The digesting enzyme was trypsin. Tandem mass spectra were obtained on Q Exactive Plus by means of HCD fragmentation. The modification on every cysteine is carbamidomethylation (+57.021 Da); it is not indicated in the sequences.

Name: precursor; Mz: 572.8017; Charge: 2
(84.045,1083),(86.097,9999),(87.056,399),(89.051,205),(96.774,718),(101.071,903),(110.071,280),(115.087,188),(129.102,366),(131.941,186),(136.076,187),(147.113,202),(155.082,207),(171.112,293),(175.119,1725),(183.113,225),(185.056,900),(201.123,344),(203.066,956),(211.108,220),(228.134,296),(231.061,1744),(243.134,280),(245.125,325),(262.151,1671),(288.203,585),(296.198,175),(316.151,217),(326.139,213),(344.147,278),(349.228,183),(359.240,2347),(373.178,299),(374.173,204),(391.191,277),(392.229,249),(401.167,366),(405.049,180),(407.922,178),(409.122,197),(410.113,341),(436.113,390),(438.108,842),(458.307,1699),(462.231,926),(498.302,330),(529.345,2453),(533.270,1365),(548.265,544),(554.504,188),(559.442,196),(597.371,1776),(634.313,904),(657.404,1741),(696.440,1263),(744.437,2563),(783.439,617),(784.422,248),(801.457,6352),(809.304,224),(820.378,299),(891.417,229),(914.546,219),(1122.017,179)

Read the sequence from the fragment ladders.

Precursor m/z = 572.8017, charge = 2+, neutral mass = 1143.589 Da.

y-ion series, C-terminus onward, starting at 19.018 (water plus a proton):
y1 175.119: +156.101 = R
y2 288.203: +113.084 = L/I
y3 359.240: +71.037 = A
y4 458.307: +99.067 = V
y5 529.345: +71.038 = A
y6 657.404: +128.059 = Q
y7 744.437: +87.033 = S
y8 801.457: +57.020 = G
y9 914.546: +113.089 = L/I
From the end of the y ladder to the whole peptide (MH+): 230.05 = a gap consistent with D + D

b series, read from the N-terminus, beginning at a proton (1.007):
b2 231.061: +230.054 = a gap consistent with D + D
b3 344.147: +113.086 = L/I
b4 401.167: +57.020 = G

Sequence with mass gaps: [230.054 Da]LGSQAVALR. Read L as L or I.

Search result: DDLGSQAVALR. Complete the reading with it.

The gap of 230.054 is DD, calculated 230.054.
Its calculated mass is 1143.588 Da, and the precursor gives 1143.589.

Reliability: 99%
Labelled peaks:
84.045 → Q-NH3 immonium
86.097 → L/I immonium
101.071 → Q immonium
171.112 → internal-LG
175.119 → y(1)+
203.066 → a(2)+
231.061 → b(2)+
288.203 → y(2)+
316.151 → a(3)+
326.139 → b(3)-H2O+
344.147 → b(3)+
359.240 → y(3)+
392.229 → y(8)-H2O++
401.167 → b(4)+
458.307 → y(4)+
529.345 → y(5)+
657.404 → y(6)+
744.437 → y(7)+
801.457 → y(8)+
914.546 → y(9)+